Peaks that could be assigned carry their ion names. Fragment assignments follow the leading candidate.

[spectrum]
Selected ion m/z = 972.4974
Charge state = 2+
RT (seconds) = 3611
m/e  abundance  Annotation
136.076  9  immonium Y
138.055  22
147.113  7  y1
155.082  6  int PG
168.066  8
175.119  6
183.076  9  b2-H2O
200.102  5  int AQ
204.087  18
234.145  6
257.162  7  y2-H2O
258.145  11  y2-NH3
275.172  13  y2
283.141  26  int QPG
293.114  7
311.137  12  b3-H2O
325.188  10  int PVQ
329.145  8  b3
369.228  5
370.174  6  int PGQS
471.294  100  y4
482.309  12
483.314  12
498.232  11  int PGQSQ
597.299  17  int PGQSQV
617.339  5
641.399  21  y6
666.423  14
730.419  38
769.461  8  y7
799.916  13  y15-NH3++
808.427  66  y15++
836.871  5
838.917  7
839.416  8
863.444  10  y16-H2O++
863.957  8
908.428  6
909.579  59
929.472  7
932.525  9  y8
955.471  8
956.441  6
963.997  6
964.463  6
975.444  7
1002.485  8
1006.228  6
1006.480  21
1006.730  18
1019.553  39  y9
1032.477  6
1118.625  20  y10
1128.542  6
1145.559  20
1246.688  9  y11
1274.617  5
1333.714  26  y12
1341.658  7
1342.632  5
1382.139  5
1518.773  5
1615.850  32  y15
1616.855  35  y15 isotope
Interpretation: EAQPGQSQVSYQGLPVQK
Certainty: 99%
Molecular formula: C84H134N24O29
Theoretical neutral mass: 1942.9749 Da
Mass error: +2.8 ppm
Matched intensity: 58%
Protein match: Latent-transforming growth factor beta-binding protein 1 (LTBP1, Q14766)
Residues whose order the peaks leave open: E1-Q3, P4-Q6, G13-L14, P15-V16

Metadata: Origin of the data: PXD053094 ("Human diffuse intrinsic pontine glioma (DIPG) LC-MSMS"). The origin of the sample is Homo sapiens. Recorded for this sample: material: anti-Flag immunoprecipitate from whole-cell lysate; extract: Flag affinity pull-down, SDS-PAGE gel bands. Protease: trypsin. The fragmentation method was HCD, and the measurements were made on Q Exactive HF.